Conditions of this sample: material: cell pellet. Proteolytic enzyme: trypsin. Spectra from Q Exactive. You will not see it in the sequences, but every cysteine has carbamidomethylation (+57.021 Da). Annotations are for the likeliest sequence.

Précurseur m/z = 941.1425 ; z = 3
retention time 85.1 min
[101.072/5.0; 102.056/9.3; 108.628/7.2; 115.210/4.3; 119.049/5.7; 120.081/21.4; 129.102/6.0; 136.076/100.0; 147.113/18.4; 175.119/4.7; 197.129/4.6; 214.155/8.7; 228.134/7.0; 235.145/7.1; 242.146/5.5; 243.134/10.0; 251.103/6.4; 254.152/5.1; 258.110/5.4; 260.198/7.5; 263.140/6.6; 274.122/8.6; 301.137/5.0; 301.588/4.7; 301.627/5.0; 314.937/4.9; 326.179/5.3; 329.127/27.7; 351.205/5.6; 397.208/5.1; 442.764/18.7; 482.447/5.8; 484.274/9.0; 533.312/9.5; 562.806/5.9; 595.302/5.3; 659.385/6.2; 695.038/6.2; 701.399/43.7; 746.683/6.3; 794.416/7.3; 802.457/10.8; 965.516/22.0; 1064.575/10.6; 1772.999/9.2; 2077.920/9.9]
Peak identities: 147.113 y1 +K | 260.198 y2 +L | 533.312 y4 +CL | 701.399 y6 +PA | 351.205 y6^2 | 802.457 y7 +T | 965.516 y8 +Y | 1064.575 y9 +V | 242.146 b2 +QL | 484.274 b4 +LE | 794.416 b6 +YF | 129.102 y1-18 | 101.072 a1 | 214.155 a2 | 228.134 int. NL | 235.145 int. YV-28 | 243.134 int. LE | 263.140 int. YV | 274.122 int. CL | 329.127 int. PAC | 102.056 Imm-E | 120.081 Imm-F | 136.076 Imm-Y
Peptide: QLLEYFTEENLDYVVYTPACLLK
P(correct): 90%
Calculated monoisotopic mass: 2820.3932 Da; Precursor error: +4.4 ppm; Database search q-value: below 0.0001; Protein match: Cof-like hydrolase (FUT82_11570, A0A0B7GVP6); Location: 93-115; Neutral mass: 2820.406 Da; Order taken from the database: Q1-L2, L3-E4, Y5-F6, T7-V14, P18-A19, C20-L21